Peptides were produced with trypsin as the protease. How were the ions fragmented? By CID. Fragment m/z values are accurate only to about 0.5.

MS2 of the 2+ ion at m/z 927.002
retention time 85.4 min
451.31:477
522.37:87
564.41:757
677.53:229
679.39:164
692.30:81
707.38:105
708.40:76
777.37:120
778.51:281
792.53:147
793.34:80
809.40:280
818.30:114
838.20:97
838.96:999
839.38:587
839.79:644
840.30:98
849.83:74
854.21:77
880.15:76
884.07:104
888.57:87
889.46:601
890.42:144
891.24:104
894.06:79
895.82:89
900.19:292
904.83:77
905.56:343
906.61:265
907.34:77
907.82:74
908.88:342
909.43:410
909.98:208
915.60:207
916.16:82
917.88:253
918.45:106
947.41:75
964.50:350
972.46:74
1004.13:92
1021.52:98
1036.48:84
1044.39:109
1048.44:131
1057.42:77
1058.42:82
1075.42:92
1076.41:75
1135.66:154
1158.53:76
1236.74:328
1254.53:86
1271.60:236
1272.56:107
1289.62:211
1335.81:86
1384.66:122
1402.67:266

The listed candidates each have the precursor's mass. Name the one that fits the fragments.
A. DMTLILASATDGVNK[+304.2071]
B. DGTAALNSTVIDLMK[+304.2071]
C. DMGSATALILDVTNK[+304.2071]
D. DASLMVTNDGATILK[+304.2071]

D
How many b and y ions does each candidate match? 3 for A, 4 for B, 3 for C and 15 for D.

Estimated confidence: 0.99
Annotated peaks:
451.31: y1
564.41: y2
677.53: y3
778.51: y4
906.61: y6
1021.52: y7
1135.66: y8
1236.74: y9
1335.81: y10
947.41: b9
1075.42: b11
1289.62: b13
1402.67: b14
888.57: y6-H2O
1057.42: b11-H2O
1058.42: b11-NH3
1158.53: b12-H2O
1271.60: b13-H2O
1384.66: b14-H2O
917.88: parent-H2O 2+
1076.41: b11 iso1